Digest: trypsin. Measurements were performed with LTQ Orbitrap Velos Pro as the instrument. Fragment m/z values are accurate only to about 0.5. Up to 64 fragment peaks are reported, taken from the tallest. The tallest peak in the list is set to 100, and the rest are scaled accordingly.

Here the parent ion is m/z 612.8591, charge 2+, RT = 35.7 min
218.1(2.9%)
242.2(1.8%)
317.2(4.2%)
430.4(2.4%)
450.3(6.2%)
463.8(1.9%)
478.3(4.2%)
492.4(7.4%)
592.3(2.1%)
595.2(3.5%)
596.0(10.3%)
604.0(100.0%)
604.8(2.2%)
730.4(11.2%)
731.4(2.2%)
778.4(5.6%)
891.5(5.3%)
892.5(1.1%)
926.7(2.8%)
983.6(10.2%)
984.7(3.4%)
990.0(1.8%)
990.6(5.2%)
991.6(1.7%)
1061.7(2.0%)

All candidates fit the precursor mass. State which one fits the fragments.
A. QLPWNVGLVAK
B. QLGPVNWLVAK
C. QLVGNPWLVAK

B - QLGPVNWLVAK. Series b and y, matched ions: 6 for A, 9 for B and 6 for C.

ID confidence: 99%
Explained peaks: 604.0 precursor-18^2+, 730.4 y6, 983.6 y9, 492.4 y9^2+, 778.4 b7-17, 891.5 b8-17, 990.6 b9-17, 317.2 y3, 478.3 b5-17, 984.7 y9 M+1, 218.1 y2, 926.7 y8, 430.4 y4, 731.4 y6 M+1, 592.3 b6-17, 1061.7 b10-17, 242.2 b2, 991.6 b9-17 M+1, 892.5 b8-17 M+1